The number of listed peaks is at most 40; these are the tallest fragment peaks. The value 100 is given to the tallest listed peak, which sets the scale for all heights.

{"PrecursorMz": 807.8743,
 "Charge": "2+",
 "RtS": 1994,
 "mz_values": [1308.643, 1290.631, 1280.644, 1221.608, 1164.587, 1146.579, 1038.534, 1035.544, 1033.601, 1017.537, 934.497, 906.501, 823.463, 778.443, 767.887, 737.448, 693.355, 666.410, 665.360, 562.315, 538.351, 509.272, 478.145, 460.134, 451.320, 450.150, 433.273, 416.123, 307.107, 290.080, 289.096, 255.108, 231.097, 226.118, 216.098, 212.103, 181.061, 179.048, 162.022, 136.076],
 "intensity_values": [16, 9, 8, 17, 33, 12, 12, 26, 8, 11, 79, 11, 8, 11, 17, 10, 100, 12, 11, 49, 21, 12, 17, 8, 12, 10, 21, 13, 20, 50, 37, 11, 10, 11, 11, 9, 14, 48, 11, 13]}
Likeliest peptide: (+304.21)-QEMLQTEGSQC(+57.02)
How sure: 99%
Lower-ranked matches: none
Mods: a TMTpro tag on the N-terminus and carbamidomethylation on C11
Theoretical neutral mass: 1613.7350 Da
Mass error: -0.6 ppm
Intensity explained: 71%
Bond coverage: 9 of 10
Source protein: V-type proton ATPase subunit H (Atp6v1h, Q8BVE3)
Location: 63-73
Taxon: Mus musculus
Neutral mass: 1613.734 Da
Residues whose order the peaks leave open: L4-Q5
Fragment matches: {"y1": 179.048, "y2": 307.107, "b1": 433.273, "b2": 562.315, "b3": 693.355, "b5": 934.497, "b6": 1035.544, "b7": 1164.587, "b8": 1221.608, "b9": 1308.643, "y2-18": 289.096, "y2-17": 290.080, "b6-18": 1017.537, "b7-18": 1146.579, "b9-18": 1290.631, "a3": 665.360, "a5": 906.501, "a9": 1280.644, "int. SQ": 216.098, "int. TE": 231.097}

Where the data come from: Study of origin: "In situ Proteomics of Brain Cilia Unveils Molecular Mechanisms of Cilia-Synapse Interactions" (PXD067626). Species of origin: Mus musculus. Experimental condition: extract: streptavidin-enriched biotinylated proteins; fraction: fraction 1. Enzyme: trypsin. For these spectra the fragmentation method was HCD.